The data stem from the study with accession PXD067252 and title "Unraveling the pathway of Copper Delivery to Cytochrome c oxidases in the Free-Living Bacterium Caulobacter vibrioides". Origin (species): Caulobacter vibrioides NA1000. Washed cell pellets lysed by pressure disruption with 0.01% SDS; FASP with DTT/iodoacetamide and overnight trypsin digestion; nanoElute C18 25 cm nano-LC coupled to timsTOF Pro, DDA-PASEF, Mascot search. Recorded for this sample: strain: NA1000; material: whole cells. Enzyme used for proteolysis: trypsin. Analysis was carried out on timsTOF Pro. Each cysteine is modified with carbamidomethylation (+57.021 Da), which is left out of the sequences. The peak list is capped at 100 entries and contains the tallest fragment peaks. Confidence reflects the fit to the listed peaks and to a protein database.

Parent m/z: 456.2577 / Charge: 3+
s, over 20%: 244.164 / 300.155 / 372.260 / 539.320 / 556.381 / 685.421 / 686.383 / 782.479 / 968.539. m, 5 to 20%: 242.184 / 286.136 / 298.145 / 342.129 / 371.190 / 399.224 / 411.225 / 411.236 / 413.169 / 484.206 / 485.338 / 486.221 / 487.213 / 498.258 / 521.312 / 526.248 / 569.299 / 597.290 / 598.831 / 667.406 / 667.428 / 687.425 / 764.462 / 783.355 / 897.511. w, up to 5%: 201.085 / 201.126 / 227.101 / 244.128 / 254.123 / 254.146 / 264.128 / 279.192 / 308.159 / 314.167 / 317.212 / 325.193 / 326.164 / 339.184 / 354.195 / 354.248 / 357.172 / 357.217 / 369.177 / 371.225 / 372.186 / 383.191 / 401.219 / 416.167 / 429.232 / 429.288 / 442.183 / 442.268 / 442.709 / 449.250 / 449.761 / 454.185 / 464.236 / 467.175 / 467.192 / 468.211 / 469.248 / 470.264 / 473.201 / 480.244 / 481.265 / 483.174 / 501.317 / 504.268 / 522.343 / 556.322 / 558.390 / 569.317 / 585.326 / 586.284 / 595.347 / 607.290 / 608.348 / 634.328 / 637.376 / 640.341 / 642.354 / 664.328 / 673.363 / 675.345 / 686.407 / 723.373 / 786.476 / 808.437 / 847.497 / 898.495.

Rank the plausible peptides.
VADLADPEALKPK
Estimated probability: 99%

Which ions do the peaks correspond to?
201.085 -> int. EA, 227.101 -> int. PE, 242.184 -> int. LK, 244.164 -> y2, 286.136 -> b3, 300.155 -> int. ADL, 314.167 -> int. EAL, 342.129 -> int. DPE, 354.248 -> y3-H2O, 371.190 -> int. ADLA, 372.260 -> y3, 399.224 -> b4, 411.225 -> int. PEAL, 413.169 -> int. ADPE, 442.268 -> a5, 449.250 -> y8 2+, 470.264 -> b5, 485.338 -> y4, 539.320 -> int. PEALK, 556.381 -> y5, 598.831 -> y11 2+, 664.328 -> b7-H2O, 667.406 -> y6-H2O, 685.421 -> y6, 764.462 -> y7-H2O, 782.479 -> y7, 897.511 -> y8, 968.539 -> y9

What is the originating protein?
Adenylosuccinate synthetase (purA, B8H3C9), residues 147 to 159.

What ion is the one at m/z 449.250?
Identity of m/z 449.250: y8 2+ - the last 8 residues (DPEALKPK), charge 2+.